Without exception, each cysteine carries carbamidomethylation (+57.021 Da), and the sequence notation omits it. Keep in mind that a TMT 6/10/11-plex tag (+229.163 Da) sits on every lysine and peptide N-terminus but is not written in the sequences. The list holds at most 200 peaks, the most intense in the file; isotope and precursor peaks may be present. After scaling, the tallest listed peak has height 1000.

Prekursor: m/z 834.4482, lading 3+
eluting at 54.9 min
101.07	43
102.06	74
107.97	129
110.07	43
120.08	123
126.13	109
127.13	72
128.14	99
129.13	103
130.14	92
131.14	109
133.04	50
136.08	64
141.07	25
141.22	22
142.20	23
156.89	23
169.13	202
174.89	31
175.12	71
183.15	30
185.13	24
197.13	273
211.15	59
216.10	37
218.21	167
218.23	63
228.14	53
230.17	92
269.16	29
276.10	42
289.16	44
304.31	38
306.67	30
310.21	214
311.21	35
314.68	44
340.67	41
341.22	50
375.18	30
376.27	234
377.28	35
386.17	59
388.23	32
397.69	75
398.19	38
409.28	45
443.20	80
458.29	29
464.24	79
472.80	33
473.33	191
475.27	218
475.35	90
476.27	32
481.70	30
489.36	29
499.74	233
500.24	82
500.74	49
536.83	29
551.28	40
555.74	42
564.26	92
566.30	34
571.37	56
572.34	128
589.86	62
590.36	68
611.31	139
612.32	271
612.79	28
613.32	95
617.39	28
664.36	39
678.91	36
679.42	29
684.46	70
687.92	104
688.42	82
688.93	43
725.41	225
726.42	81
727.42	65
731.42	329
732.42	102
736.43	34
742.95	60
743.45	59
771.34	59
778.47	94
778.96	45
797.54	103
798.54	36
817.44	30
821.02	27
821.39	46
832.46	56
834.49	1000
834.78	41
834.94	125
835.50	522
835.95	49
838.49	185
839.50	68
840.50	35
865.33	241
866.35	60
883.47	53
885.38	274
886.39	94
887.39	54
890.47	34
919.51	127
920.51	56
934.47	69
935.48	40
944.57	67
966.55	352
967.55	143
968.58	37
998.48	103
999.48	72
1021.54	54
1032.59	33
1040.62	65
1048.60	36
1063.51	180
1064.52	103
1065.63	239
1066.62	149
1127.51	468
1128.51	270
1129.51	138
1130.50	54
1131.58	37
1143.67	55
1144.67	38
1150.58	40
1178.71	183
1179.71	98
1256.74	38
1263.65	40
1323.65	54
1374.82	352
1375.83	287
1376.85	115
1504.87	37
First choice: SM(+15.99)FCNLEPVLVQLIHSVNR
Certainty: very high
Explained intensity: 47%
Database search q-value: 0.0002
Neutral mass: 2500.323 Da
Order taken from the database: S1-M2, P8-V9
Identified fragments: imm(Q) = 101.07; imm(E) = 102.06; imm(H) = 110.07; imm(F) = 120.08; reporter ion = 126.13; reporter ion = 127.13; reporter ion = 128.14; reporter ion = 129.13; reporter ion = 130.14; reporter ion = 131.14; imm(C(cam)) = 133.04; y1 = 175.12; tag ion = 230.17; y2 = 289.16; y5 2+ = 306.67; int. PVL = 310.21; int. LVQ = 341.22; y3 = 388.23; int. PVLV = 409.28; b2 = 464.24; y4 = 475.27; y4 isotope = 476.27; y10 2+ = 589.86; y10 2+ isotope = 590.36; b3 = 611.31; y5 = 612.32; y5 isotope = 613.32; y12-H2O 2+ = 678.91; y12-H2O 2+ isotope = 679.42; y12 2+ = 687.92; y12 2+ isotope = 688.42; y12 2+ 2nd isotope = 688.93; y6 = 725.41; b4 = 771.34; b5-CH4SO = 821.39; y7 = 838.49; y7 isotope = 839.50; y7 2nd isotope = 840.50; b5 = 885.38; b6-CH4SO = 934.47; b6-CH4SO isotope = 935.48; y8 = 966.55; y8 isotope = 967.55; b6 = 998.48; b6 isotope = 999.48; y9-NH3 = 1048.60; b7-CH4SO = 1063.51; b7-CH4SO isotope = 1064.52; y9 = 1065.63; b7 = 1127.51; b7 isotope = 1128.51; b7 2nd isotope = 1129.51; y10 = 1178.71; y10 isotope = 1179.71; b9 = 1323.65; y12 = 1374.82; y12 isotope = 1375.83

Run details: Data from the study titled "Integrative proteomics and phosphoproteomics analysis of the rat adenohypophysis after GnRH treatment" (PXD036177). In terms of species, the sample is from Rattus norvegicus. The study asks how gonadotropin-releasing hormone (GnRH) stimulation changes protein abundance and protein phosphorylation in the rat adenohypophysis, in relation to FSH synthesis and secretion. Male rats received a GnRH analog (gonadorelin) or served as negative controls, three pooled replicates per group. Samples were TMT-labelled, combined, fractionated by high-pH HPLC and analysed for the proteome and an IMAC-enriched phosphoproteome. Conditions of this sample: material: adenohypophysis; multiplexed conditions: negative control and GnRH (gonadorelin) treated. Protease: trypsin. MS/MS on Q Exactive HF, fragmentation by HCD.